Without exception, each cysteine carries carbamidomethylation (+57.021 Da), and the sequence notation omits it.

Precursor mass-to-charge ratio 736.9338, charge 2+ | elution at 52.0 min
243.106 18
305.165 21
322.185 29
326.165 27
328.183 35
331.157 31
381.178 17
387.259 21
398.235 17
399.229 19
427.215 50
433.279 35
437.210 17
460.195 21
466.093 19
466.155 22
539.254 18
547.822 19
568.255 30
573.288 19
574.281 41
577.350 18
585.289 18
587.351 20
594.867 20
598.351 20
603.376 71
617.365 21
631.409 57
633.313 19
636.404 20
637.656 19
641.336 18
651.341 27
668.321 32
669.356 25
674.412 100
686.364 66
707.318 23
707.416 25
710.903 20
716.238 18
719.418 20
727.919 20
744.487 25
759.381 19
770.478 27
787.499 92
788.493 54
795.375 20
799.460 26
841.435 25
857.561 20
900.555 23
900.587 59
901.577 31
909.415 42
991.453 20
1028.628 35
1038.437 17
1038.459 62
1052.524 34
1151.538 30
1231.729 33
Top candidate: LETTQLLAK(carb)AITK
Match confidence: very weak
Next best: LETTQLLAKAITK(carb) (very weak)
The doubt is over which residue is modified.
Peak identities, assuming the first:
* 326.17 = b3-H2O+
* 331.16 = internal-TTQ
* 427.22 = b4-H2O+
* 547.82 = b10-H2O++
* 573.29 = b5+
* 603.38 = y5+
* 669.36 = b6-NH3+
* 674.41 = y6+
* 686.36 = b6+
* 727.92 = p-H2O++
* 770.48 = y7-NH3+
* 787.50 = y7+
* 799.46 = b7+
* 900.59 = y8+
* 1028.63 = y9+

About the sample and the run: Sample conditions: organism: Macaca fascicularis; material: sperm. The digesting enzyme was trypsin. The mass spectrometer was timsTOF Pro.